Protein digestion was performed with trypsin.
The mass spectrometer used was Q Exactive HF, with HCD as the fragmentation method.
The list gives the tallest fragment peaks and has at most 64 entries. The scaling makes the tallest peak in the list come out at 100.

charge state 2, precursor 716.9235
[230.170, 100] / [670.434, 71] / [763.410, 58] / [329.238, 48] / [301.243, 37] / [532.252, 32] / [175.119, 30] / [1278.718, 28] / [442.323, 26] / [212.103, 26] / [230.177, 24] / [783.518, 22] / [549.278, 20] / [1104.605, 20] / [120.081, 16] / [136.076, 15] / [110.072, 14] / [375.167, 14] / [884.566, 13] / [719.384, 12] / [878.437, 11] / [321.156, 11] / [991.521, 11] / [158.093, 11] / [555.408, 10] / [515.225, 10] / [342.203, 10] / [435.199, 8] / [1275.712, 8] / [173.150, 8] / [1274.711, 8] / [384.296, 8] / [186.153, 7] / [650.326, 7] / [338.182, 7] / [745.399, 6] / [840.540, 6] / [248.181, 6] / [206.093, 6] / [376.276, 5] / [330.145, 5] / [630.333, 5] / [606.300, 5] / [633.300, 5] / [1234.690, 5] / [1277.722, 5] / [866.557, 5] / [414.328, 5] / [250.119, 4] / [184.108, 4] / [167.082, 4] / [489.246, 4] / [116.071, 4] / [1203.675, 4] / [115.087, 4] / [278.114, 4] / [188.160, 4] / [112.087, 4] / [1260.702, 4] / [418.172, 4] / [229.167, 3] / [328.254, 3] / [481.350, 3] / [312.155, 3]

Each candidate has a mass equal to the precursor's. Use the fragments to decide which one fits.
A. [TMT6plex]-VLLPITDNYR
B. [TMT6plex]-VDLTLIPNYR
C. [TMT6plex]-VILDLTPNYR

Candidate C, [TMT6plex]-VILDLTPNYR. Matched b and y ion counts: 8 for A, 6 for B and 14 for C.

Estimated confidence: 0.99
Fragment ions: y1 +R at 175.119, y2 +Y at 338.182, y4 +PN at 549.278, y5 +T at 650.326, y6 +L at 763.410, y7 +D at 878.437, y8 +L at 991.521, y9 +I at 1104.605, b1 +[TMT6plex]-V at 329.238, b2 +I at 442.323, b3 +L at 555.408, b4 +D at 670.434, b5 +L at 783.518, b6 +T at 884.566, y1-NH3 at 158.093, y2-NH3 at 321.156, y3-NH3 at 435.199, y4-NH3 at 532.252, y5-NH3 at 633.300, y6-H2O at 745.399, b6-H2O at 866.557, a1 at 301.243, a2 at 414.328, int(PN-CO) at 184.108, int(PN) at 212.103, int(NY-CO) at 250.119, int(NY) at 278.114, int(ILD) at 342.203, int(PNY) at 375.167, imm. R-NH3 at 112.087, imm. Y at 136.076, cleaved tag at 230.170